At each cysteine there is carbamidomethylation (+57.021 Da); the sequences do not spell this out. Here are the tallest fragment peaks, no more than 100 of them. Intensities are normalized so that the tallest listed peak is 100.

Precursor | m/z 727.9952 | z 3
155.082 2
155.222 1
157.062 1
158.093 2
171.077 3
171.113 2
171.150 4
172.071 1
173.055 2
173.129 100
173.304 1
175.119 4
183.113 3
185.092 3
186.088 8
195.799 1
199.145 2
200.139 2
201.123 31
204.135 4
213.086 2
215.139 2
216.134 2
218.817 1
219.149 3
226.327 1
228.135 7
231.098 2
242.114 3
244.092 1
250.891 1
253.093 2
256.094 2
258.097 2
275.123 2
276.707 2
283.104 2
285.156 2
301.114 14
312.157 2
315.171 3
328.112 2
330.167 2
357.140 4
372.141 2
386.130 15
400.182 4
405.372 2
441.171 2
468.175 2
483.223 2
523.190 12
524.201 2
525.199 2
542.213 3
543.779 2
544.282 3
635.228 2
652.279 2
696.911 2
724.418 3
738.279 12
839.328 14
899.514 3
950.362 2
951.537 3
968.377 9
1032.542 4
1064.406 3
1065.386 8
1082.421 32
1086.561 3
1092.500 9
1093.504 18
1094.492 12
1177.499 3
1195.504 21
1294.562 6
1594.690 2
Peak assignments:
y3 +HDD	386.130
y4 +H	523.190
y6 +SQ	738.279
y7 +T	839.328
y8 +E	968.377
y9 +N	1082.421
y10 +I	1195.504
y11 +V	1294.562
y14 +DGQ	1594.690
b2 +TV	201.123
b3 +E	330.167
y4-H2O++	253.093
y8-H2O	950.362
y9-H2O	1064.406
y9-NH3	1065.386
y10-H2O	1177.499
b2-H2O	183.113
b3-H2O	312.157
a2	173.129
GQ-CO internal	158.093
DG internal	173.055
GQ internal	186.088
QV-CO internal	200.139
ET-H2O internal	213.086
QV internal	228.135
ET internal	231.098
NE internal	244.092
HH internal	275.123
GQV internal	285.156
DGQ internal	301.114
DGQV internal	400.182
Best match: TVETR(+0.98)DGQVINETSQHHDD
How sure: 60%
Alternative assignments: TVETRDGQ(+0.98)VINETSQHHDD (25%); TVETRDGQVINETSQHHDD as its M+1 isotope (10%)
Protein match: Vimentin (VIM, P08670); Position in protein: 446-464; Taxon: Homo sapiens

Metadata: Source organism: Homo sapiens. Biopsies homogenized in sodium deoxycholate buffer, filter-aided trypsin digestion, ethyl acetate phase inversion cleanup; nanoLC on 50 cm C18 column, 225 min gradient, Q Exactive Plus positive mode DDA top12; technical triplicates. How were the ions fragmented? By HCD.